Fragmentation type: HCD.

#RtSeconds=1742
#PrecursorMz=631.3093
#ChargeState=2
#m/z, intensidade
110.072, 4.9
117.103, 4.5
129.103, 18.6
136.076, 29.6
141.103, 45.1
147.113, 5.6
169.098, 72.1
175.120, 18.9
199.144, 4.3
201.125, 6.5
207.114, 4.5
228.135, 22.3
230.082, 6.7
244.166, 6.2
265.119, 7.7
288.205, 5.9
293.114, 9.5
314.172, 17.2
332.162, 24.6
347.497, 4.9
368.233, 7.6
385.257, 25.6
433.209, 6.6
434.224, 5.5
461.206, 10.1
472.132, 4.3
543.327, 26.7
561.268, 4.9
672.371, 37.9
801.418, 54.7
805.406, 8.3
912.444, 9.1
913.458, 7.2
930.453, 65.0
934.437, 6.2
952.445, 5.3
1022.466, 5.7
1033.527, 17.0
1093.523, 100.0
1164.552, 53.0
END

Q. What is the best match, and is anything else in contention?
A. PAYEEEGTPLR
How sure: almost certain, 99%

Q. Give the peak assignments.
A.
- 1093.523: y9
- 169.098: b2
- 930.453: y8
- 801.418: y7
- 1164.552: y10
- 141.103: a2
- 672.371: y6
- 136.076: Imm-Y
- 543.327: y5
- 385.257: y3
- 332.162: b3
- 175.120: y1
- 461.206: b4
- 293.114: int(YE)
- 912.444: y8-H2O
- 265.119: int(YE-CO)
- 368.233: y3-NH3
- 433.209: a4
- 288.205: y2